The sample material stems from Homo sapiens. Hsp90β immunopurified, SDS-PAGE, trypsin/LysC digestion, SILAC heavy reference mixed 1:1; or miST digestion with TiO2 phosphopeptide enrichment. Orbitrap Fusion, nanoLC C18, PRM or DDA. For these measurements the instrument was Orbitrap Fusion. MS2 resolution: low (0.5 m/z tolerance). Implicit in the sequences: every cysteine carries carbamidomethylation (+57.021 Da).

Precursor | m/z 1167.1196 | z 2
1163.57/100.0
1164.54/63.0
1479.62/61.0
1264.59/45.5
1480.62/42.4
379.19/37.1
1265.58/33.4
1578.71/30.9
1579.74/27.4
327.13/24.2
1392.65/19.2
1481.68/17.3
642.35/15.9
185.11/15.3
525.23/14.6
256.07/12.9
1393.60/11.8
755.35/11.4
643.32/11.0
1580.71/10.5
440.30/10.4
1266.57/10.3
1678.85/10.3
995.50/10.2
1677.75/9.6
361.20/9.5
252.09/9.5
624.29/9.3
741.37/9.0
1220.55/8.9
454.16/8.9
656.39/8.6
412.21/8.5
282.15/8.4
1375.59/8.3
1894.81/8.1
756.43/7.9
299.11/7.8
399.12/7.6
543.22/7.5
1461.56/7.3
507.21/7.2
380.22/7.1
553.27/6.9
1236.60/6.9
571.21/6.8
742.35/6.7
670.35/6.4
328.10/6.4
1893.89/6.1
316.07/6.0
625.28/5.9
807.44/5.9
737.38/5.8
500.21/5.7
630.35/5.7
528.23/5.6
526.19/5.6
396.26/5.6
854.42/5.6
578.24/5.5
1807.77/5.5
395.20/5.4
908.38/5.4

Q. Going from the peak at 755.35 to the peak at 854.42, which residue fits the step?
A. The interval measures 99.07 and matches valine (V), residue mass 99.07.

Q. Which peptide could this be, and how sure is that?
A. LAAAISEVVSQTPASTTQAGAPPR[+10.0083] - 0.99

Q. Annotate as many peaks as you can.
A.
| m/z | ion |
|---|---|
| 185.11 | y1 or b2 |
| 256.07 | b3 |
| 282.15 | y2 |
| 299.11 | a4 |
| 327.13 | b4 |
| 361.20 | y3-H2O |
| 379.19 | y3 |
| 380.22 | y3 13C |
| 412.21 | a5 |
| 440.30 | b5 |
| 507.21 | y5 |
| 578.24 | y6 |
| 656.39 | b7 |
| 737.38 | b8-H2O |
| 755.35 | b8 |
| 807.44 | y8 |
| 854.42 | b9 |
| 908.38 | y9 |
| 995.50 | y10 |
| 1163.57 | y12 |
| 1164.54 | y12 13C |
| 1264.59 | y13 |
| 1265.58 | y13 13C |
| 1375.59 | y14-NH3 |
| 1392.65 | y14 |
| 1393.60 | y14 13C |
| 1461.56 | y15-H2O |
| 1479.62 | y15 |
| 1480.62 | y15 13C |
| 1578.71 | y16 |
| 1579.74 | y16 13C |
| 1677.75 | y17 |
| 1678.85 | y17 13C |
| 1893.89 | y19 |
| 1894.81 | y19 13C |

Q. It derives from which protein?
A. Calpastatin (CAST, P20810), residues 535 to 558.

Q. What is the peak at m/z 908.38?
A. m/z 908.38 corresponds to y9, i.e. the last 9 residues (TTQAGAPPR), charge 1+.